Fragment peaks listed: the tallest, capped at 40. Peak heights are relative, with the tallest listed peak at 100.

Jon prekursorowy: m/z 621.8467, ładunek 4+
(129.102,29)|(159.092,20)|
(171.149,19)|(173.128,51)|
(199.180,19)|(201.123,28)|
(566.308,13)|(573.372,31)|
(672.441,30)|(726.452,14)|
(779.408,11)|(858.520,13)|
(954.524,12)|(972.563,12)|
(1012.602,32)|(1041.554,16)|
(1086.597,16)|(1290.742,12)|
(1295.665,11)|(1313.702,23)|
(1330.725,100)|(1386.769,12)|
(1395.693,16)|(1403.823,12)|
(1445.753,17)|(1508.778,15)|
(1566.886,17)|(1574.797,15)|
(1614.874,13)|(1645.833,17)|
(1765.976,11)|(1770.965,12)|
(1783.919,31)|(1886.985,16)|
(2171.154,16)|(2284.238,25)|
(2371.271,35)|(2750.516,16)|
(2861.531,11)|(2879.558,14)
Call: ISLGVKQLAEDPFNNWVALNKK, secure
Mods: none | Molecular formula: C114H182N30O32 | Calculated mass: 2483.3536 Da | Share of listed intensity explained: 61% | Cleavages seen: 14 of 21 | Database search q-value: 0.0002 | Protein match: Small ribosomal subunit protein bS1 (rpsA, P0AG69) | Taxon: Escherichia coli | Observed mass: 2483.358 Da | Order not fixed by the main ion series: G4-K6, P12-F13, A18-K22
Peak identities:
129.102: y1-H2O
159.092: Imm-W
173.128: a2
201.123: b2
573.372: y5
672.441: y6
726.452: b7
858.520: y7
972.563: y8
1086.597: y9
1313.702: y11-NH3
1330.725: y11
1445.753: y12
1574.797: y13
1645.833: y14
1886.985: y16
2171.154: y19
2284.238: y20
2371.271: y21

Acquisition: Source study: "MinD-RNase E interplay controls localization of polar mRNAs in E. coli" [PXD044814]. The origin of the sample is Escherichia coli. Sample details: strain: chi1488 (minicell-producing); material: minicells (cell poles); extract: anti-GFP pull-down of MS2-GFP-bound RNA, on-bead tryptic digest. Proteolysis was carried out with trypsin. Instrument used: Q Exactive Plus. Fragment peaks have been charge-reduced to 1+ wherever their charge could be determined.